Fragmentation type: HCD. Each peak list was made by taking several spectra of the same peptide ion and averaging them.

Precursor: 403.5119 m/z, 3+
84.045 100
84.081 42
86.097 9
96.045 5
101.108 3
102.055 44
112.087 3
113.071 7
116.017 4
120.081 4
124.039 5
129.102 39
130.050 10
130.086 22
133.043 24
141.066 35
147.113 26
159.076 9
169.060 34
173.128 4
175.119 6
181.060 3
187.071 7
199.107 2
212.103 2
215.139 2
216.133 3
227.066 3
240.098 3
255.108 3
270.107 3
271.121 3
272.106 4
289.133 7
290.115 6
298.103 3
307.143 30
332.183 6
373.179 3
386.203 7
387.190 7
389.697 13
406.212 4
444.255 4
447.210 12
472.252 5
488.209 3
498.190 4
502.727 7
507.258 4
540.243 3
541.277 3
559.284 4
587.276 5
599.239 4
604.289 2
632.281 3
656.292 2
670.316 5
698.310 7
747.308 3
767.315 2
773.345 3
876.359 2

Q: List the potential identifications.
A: EGEDDRTVC[Carbamidomethyl]K [99%]

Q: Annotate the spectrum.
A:
84.045  imm. E-H2O
102.055  a1
84.081  imm. K-NH3
129.102  y1-H2O
169.060  b2-H2O
307.143  y2
147.113  y1
133.043  imm. C(cam)
130.086  y1-NH3
389.697  y6^2
447.210  y7^2
159.076  a2
502.727  y8-H2O^2
289.133  y2-H2O
187.071  b2
332.183  y5^2
290.115  y2-NH3
472.252  int DRTV
406.212  y3
507.258  y4
298.103  b3-H2O
540.243  y9^2
101.108  imm. K
373.179  int DRT
112.087  imm. R-NH3
488.209  int DDRT

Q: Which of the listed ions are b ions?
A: b2.

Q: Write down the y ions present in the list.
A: y1, y2, y3, y4, y5, y6, y7 and y9.